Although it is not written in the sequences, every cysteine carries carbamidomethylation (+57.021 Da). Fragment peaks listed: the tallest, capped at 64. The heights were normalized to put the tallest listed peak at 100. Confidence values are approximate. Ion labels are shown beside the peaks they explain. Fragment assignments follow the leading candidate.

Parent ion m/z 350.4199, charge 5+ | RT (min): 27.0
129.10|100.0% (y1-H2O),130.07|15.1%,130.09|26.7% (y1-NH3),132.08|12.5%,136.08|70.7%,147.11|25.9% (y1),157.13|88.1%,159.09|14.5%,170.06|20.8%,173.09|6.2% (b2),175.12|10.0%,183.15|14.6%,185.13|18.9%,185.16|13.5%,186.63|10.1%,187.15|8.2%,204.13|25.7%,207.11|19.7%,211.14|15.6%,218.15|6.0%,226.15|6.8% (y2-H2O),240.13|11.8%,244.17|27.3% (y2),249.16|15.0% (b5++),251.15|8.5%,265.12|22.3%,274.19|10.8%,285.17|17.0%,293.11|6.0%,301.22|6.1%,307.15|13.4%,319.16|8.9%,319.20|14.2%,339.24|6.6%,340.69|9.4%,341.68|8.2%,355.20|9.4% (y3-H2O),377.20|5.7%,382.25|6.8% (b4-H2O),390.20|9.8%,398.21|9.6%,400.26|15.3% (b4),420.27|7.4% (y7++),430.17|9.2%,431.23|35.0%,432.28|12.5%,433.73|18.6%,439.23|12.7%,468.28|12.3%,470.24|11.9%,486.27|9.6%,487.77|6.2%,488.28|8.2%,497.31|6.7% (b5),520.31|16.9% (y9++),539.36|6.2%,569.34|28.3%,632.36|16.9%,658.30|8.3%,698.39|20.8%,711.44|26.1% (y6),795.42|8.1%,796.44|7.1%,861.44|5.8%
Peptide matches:
- ATKVPLVAEKPLKEPK (prob. 99%)
Elemental formula: C81H142N20O22; Mass error: +1.3 ppm; Bonds covered: 8 of 15; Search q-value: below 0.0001; Observed mass: 1747.063 Da

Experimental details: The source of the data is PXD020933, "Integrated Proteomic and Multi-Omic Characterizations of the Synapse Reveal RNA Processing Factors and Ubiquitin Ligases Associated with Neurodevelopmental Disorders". The study covers Homo sapiens and Mus musculus. Experimental condition: strain: hiPSC-derived induced neurons; material: induced neurons; time: 3 weeks; extract: postsynaptic density fraction. Proteolysis was carried out with trypsin. Instrument: Q Exactive, HCD.